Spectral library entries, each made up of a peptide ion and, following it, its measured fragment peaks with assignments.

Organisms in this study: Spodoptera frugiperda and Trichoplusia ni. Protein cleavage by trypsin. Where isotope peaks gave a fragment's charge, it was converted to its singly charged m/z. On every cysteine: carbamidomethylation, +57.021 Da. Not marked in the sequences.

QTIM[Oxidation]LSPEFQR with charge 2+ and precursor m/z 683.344
129.102 : 8
147.113 : 9
155.118 : 10
159.092 : 5
175.119 : 12 [y1]
178.235 : 7
180.102 : 6
183.113 : 12
184.109 : 8
185.092 : 7 [internal-SP]
187.145 : 8
197.129 : 6
200.140 : 84
202.120 : 6 [a2]
212.103 : 17 [b2-H2O]
218.096 : 5
228.135 : 12
230.113 : 9 [b2]
233.132 : 5 [internal-IM[Oxidation]-CO]
261.127 : 11 [internal-IM[Oxidation]]
298.177 : 5 [internal-LSP]
308.161 : 12
325.190 : 8 [b3-H2O]
326.171 : 12 [b3-NH3]
341.019 : 6
343.200 : 5 [b3]
355.071 : 11
359.029 : 13
381.213 : 6
429.089 : 15
450.246 : 9 [y3]
455.196 : 10
472.223 : 7 [b4-H2O]
473.207 : 29 [b4-NH3]
487.325 : 5
523.172 : 6
564.280 : 8
642.347 : 13
642.838 : 23
652.213 : 7
659.323 : 7
665.339 : 5
665.835 : 6
676.343 : 100 [y5]
692.376 : 6
745.412 : 10
763.374 : 96 [y6]
780.270 : 8
805.455 : 8
876.459 : 82 [y7]
893.353 : 8
894.370 : 5
908.466 : 16
934.500 : 15
959.495 : 49 [y8-CH4SO]
1023.495 : 59 [y8]
1072.585 : 32 [y9-CH4SO]
1120.571 : 9
1121.560 : 8
1136.578 : 22 [y9]
1138.528 : 81
1261.600 : 10
1347.674 : 68
1366.670 : 7
Est. probability: 0.99

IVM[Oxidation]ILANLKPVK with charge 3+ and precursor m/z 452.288
120.081 : 2
127.086 : 6
129.102 : 7 [y1-H2O]
136.076 : 6
147.113 : 3 [y1]
155.081 : 10
159.078 : 2
169.133 : 7
171.113 : 14
175.119 : 6
183.149 : 9
185.165 : 18 [a2]
199.108 : 3
199.180 : 2
211.144 : 6
213.160 : 7 [b2]
233.132 : 17
238.120 : 8
240.169 : 3
247.111 : 5
256.129 : 6
261.129 : 5
263.640 : 3
268.165 : 6
274.188 : 56
290.146 : 2
294.182 : 7
299.172 : 6
312.194 : 2
341.219 : 4 [y6-NH3 2+]
343.234 : 9 [y3]
351.202 : 6
356.892 : 3
360.195 : 3 [b3]
369.218 : 2
374.210 : 3
374.904 : 3
378.683 : 2
389.214 : 6
393.261 : 2
395.224 : 2
435.216 : 2
471.332 : 3 [y4]
473.280 : 3 [b4]
498.336 : 3 [y9 2+]
513.208 : 3
526.274 : 17
537.317 : 2
539.863 : 2
549.301 : 3
571.848 : 3 [y10 2+]
645.357 : 6
689.340 : 10
698.458 : 4 [y6]
700.976 : 2
769.500 : 14 [y7]
786.390 : 100
790.447 : 2
818.458 : 2
843.409 : 2
882.585 : 14 [y8]
887.436 : 21
995.663 : 7 [y9]
1000.519 : 5
Est. probability: 0.99

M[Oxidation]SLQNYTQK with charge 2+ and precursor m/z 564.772
129.102 : 30 [y1-H2O]
133.394 : 18
147.112 : 22 [y1]
163.028 : 19
167.056 : 28
178.235 : 81
183.090 : 21
235.075 : 48 [b2]
288.554 : 26
348.159 : 33 [b3]
376.218 : 38 [y3]
424.898 : 25
476.004 : 34
653.324 : 100 [y5]
764.364 : 48 [y6-NH3]
781.390 : 92 [y6]
894.466 : 48 [y7]
Est. probability: 0.99

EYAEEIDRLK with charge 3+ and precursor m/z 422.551
120.081 : 12
129.102 : 14 [y1-H2O]
130.085 : 4 [y1-NH3]
136.076 : 58 [immonium Y]
136.087 : 4
142.097 : 3
147.113 : 19 [y1]
147.390 : 4
147.398 : 13
153.066 : 3
155.080 : 4
158.092 : 14
158.929 : 3
167.095 : 3
173.093 : 25 [internal-AE-CO]
175.103 : 4
175.119 : 100
177.124 : 3
178.213 : 7
197.129 : 5
199.181 : 4
201.087 : 31 [internal-AE]
202.087 : 10
207.113 : 4
215.140 : 4
219.149 : 36
220.097 : 3
220.153 : 41
247.108 : 78
247.144 : 16
248.147 : 23
258.164 : 6
259.090 : 5
265.119 : 13 [a2]
274.188 : 11
275.101 : 5 [b2-H2O]
322.708 : 4 [y5 2+]
330.129 : 4 [internal-AEE]
344.846 : 3
380.241 : 3
387.222 : 50
387.732 : 4
400.719 : 17
403.235 : 4
404.244 : 4
405.234 : 47
416.298 : 19 [y3]
469.262 : 11
469.757 : 6
496.255 : 4
516.318 : 3
531.326 : 46 [y4]
618.357 : 15
625.290 : 5
644.415 : 31 [y5]
719.489 : 3
755.440 : 31 [y6-H2O]
773.452 : 58 [y6]
845.441 : 3
884.485 : 62 [y7-H2O]
902.493 : 17 [y7]
973.536 : 33 [y8]
1172.461 : 3
1192.620 : 4
Est. probability: 0.99